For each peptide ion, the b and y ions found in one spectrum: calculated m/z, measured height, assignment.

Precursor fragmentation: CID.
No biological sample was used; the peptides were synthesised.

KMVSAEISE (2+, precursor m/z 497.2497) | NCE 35
(148.060,12) y1
(235.092,56) y2
(260.143,4) b2
(348.177,14) y3
(359.211,22) b3
(380.207,4) b7++
(423.723,16) b8++
(446.243,9) b4
(477.219,26) y4
(517.280,32) b5
(548.256,7) y5
(635.288,24) y6
(646.323,30) b6
(734.357,7) y7
(759.407,100) b7
(846.439,47) b8
(865.397,3) y8

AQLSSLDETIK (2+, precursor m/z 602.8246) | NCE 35
(200.103,2) b2
(260.197,3) y2
(313.187,2) b3
(361.245,9) y3
(400.219,2) b4
(490.287,10) y4
(503.277,100) y9++
(567.306,7) y10++
(715.362,3) b7
(718.398,13) y6
(805.430,25) y7
(844.405,4) b8
(892.462,39) y8
(945.452,3) b9
(1005.546,33) y9
(1058.536,7) b10

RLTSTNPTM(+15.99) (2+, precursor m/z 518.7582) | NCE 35
(166.053,18) y1
(267.101,10) y2
(270.192,2) b2
(364.154,92) y3
(371.240,6) b3
(385.711,2) b7++
(436.235,18) b8++
(458.272,4) b4
(478.197,22) y4
(559.320,12) b5
(666.276,4) y6
(673.363,100) b6
(767.324,4) y7
(770.416,12) b7
(871.463,49) b8